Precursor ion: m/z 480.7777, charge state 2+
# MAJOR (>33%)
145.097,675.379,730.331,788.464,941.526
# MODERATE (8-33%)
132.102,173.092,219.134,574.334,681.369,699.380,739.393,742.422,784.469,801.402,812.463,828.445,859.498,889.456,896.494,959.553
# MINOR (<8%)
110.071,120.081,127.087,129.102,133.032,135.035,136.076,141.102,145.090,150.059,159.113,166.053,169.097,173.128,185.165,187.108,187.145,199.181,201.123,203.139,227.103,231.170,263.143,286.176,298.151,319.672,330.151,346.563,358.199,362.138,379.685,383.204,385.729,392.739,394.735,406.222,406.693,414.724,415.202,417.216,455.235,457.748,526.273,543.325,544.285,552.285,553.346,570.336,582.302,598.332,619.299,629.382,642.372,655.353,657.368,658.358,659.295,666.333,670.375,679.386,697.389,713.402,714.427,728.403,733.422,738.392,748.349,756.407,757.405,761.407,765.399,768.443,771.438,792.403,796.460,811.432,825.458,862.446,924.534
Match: TAITRAQSL
ID confidence: confident, 99%
Modified residues: none
Theoretical neutral mass: 959.5400 Da
Mass error: +0.9 ppm
Share of listed intensity explained: 41%
Bond coverage: 7 of 8
Species: Homo sapiens
Neutral mass: 959.541 Da
Order not fixed by the main ion series: A6-Q7
Peaks accounted for:
132.102 y1
219.134 y2
574.334 y5
675.379 y6
788.464 y7
394.735 y7++
859.498 y8
173.092 b2
286.176 b3
543.325 b5
742.422 b7
201.123 y2-H2O
657.368 y6-H2O
658.358 y6-NH3
771.438 y7-NH3
385.729 y7-H2O++
406.222 b8-H2O++
145.097 a2
714.427 a7

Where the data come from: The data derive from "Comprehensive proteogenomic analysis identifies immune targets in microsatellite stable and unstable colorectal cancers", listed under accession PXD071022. The origin of the sample is Homo sapiens. Sample details: material: primary tumor tissue (colon); clinical group: colorectal adenocarcinoma; extract: HLA class I peptides (W6/32 immunoprecipitation). Protease digestion: not performed. Instrument: Orbitrap Ascend.